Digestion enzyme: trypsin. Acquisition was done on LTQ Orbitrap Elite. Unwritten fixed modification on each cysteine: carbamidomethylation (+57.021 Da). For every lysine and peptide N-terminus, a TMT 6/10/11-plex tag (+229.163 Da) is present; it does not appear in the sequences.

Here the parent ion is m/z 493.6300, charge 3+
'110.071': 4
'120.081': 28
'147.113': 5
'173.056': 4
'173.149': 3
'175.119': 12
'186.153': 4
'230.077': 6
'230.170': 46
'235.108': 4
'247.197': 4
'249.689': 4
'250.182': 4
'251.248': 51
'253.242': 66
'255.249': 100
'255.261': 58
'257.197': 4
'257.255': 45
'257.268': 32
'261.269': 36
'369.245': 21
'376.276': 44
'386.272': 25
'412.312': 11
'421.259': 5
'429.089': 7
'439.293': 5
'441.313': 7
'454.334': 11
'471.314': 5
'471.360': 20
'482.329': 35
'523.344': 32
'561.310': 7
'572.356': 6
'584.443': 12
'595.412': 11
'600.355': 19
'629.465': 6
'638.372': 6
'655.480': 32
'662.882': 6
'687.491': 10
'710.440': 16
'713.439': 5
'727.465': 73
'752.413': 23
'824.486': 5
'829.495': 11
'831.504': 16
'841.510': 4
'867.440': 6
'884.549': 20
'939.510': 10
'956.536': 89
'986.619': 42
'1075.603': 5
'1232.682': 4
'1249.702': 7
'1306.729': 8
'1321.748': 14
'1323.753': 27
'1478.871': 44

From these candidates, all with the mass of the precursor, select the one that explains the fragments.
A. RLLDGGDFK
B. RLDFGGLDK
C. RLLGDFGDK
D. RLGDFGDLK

Select A (RLLDGGDFK). Matches (b and y ions) = 11 for A, 3 for B, 4 for C and 3 for D.

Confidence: firm, 99%
Peak assignments:
376.276,y1
523.344,y2
638.372,y3
752.413,y5
867.440,y6
386.272,b1
250.182,b2(2+)
727.465,b4
841.510,b6
421.259,b6(2+)
956.536,b7
1075.603,y8-H2O
482.329,b2-NH3
595.412,b3-NH3
710.440,b4-NH3
824.486,b6-NH3
939.510,b7-NH3
471.360,a2
584.443,a3
1478.871,parent
230.077,int(DGG)
120.081,immonium F
230.170,cleaved tag